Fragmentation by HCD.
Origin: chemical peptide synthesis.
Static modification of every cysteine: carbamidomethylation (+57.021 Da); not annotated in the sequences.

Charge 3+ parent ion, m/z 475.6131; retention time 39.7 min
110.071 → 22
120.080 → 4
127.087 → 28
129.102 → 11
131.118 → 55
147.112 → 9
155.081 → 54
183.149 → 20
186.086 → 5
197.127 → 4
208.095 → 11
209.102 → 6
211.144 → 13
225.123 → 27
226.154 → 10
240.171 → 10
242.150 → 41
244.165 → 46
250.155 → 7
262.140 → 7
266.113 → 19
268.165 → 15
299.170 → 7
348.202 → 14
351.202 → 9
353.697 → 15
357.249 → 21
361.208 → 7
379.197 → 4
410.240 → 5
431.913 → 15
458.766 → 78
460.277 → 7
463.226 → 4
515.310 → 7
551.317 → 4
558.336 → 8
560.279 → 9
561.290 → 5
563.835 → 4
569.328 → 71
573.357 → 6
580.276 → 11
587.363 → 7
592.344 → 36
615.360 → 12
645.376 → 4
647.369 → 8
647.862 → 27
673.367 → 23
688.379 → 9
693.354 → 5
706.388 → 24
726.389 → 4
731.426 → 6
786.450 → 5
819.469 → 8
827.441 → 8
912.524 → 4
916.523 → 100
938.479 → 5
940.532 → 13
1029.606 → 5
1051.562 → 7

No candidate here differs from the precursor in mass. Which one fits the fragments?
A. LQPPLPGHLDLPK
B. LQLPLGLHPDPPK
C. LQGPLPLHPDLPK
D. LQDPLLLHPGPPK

C, peptide LQGPLPLHPDLPK. Per candidate, the matched b and y ions number 5 for A, 4 for B, 16 for C and 4 for D.

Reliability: confident
Fragment assignments:
mz,ion
147.112,y1
244.165,y2
357.249,y3
569.328,y5
706.388,y6
353.697,y6^2
819.469,y7
410.240,y7^2
916.523,y8
458.766,y8^2
1029.606,y9
515.310,y9^2
563.835,y10^2
592.344,y11^2
242.150,b2
299.170,b3
129.102,y1-H2O
226.154,y2-H2O
551.317,y5-H2O
688.379,y6-H2O
647.369,y12-H2O^2
647.862,y12-NH3^2
225.123,b2-NH3
379.197,b4-NH3
1051.562,b10-NH3
127.087,int(GP-CO)
155.081,int(GP)
183.149,int(PL-CO)
186.086,int(QG)
211.144,int(PL)
268.165,int(GPL)
348.202,int(PLH)
463.226,int(LHPD)
558.336,int(PLPLH)
560.279,int(PLHPD)
673.367,int(PLHPDL)
110.071,imm. H
Likely interfering peptide: AHLEEISALVVDK [z=3] - b2 209.102, y2 262.140, y3 361.208, y4 460.277, y5 573.357, b5 580.276, b6 693.354, y7 731.426